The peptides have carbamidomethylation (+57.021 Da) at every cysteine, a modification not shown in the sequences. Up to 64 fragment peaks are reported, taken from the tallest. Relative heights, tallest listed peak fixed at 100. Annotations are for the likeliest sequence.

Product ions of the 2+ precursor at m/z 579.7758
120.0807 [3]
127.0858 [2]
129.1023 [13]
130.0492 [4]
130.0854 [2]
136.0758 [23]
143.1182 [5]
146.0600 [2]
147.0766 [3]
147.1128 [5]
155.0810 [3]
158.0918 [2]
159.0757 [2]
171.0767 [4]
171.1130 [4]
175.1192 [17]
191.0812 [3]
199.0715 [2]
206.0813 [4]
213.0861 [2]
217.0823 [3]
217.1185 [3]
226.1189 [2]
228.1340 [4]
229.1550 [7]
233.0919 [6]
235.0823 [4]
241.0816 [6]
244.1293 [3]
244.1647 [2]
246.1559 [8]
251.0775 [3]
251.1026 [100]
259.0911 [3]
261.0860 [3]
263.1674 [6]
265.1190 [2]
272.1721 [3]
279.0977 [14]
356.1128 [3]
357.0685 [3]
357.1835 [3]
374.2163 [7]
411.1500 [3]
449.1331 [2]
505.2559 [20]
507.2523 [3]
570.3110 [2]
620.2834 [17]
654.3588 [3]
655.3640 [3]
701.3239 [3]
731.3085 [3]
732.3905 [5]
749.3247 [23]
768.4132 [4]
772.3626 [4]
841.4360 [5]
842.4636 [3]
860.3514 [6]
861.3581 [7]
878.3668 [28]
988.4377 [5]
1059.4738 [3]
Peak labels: y1 +R at 175.1192, y2 +A at 246.1559, y5 +EYY at 701.3239, y6 +A at 772.3626, y8 +SE at 988.4377, y9 +A at 1059.4738, b2 +VA at 171.1130, y1-NH3 at 158.0918, a2 at 143.1182, Y immonium at 136.0758
Rank 1: VASEAEYYAR
Confidence in the match: 85%
Modified residues: none
Chemical formula: C51H75N13O18
Monoisotopic mass: 1157.5353 Da
Precursor error: +1.5 ppm
Intensity explained: 16%
Bonds covered: 6 of 9
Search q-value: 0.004

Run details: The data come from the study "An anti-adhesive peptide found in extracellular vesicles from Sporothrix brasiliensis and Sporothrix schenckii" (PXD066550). The biological source of the sample is Sporothrix sp. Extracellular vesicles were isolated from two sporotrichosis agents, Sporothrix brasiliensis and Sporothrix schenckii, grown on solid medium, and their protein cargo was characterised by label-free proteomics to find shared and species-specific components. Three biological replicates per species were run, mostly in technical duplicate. Enzyme used for proteolysis: trypsin. The instrument was Orbitrap Exploris 480, and the fragmentation method was HCD.